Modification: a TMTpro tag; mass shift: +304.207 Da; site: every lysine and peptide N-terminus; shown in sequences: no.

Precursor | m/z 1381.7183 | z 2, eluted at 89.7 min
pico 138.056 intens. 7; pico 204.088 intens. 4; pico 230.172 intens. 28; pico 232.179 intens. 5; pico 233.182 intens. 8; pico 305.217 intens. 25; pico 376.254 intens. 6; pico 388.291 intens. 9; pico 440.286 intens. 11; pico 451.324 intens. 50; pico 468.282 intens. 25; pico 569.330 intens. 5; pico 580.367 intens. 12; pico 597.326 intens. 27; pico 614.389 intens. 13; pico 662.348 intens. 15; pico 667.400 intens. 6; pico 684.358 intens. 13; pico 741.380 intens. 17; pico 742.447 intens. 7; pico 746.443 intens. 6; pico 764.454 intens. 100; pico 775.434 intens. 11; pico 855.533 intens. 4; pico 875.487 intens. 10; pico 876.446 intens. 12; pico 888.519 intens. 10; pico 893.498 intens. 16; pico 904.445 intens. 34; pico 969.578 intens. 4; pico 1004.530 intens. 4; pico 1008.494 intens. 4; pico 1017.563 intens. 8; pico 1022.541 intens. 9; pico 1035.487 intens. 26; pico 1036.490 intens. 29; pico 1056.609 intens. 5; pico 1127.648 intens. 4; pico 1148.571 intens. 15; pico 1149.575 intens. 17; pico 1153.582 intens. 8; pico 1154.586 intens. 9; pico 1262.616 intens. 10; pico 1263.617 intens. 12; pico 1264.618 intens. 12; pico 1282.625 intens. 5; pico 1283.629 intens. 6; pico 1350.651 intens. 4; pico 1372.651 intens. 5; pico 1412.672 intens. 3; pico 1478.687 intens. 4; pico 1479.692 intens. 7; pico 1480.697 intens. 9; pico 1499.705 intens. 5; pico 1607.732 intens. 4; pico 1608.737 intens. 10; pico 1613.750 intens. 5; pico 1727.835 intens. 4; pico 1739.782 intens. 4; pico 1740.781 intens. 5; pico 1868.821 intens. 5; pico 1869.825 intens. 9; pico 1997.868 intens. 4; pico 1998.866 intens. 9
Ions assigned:
451.324: y1 +K
614.389: y2 +Y
742.447: y3 +Q
855.533: y4 +L
969.578: y5 +N
1056.609: y6 +S
1127.648: y7 +A
376.254: b1 +A
662.348: b4 +GND
775.434: b5 +L
888.519: b6 +I
1017.563: b7 +E
305.217: cleaved tag
Candidates, best first:
1. AGNDLIESSEGEEASNLQYK	secure
Modified residues: only the fixed ones; Formula: C105[13C]14H190N26[15N]4O44; Precursor error: +11.5 ppm; Cleavages seen: 12 of 19; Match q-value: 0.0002; From protein: Dystonin (Dst, Q91ZU6); Organism: Mus musculus; Measured neutral mass: 2761.422 Da

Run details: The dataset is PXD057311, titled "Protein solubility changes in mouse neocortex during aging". Material from Mus musculus was analysed. The study examines how protein solubility changes in mouse neocortex during aging, profiling the insoluble proteome (insolubilome) as a readout of proteostasis. Neocortex tissue fractions from mice of different ages were labelled with 18-plex TMT, pooled and fractionated, so every run contains all conditions. Recorded for this sample: run type: fraction series; material: neocortex; fraction: basic pH fraction 42. Proteolytic enzyme: trypsin. Instrument: Orbitrap Exploris 480; fragmentation: HCD.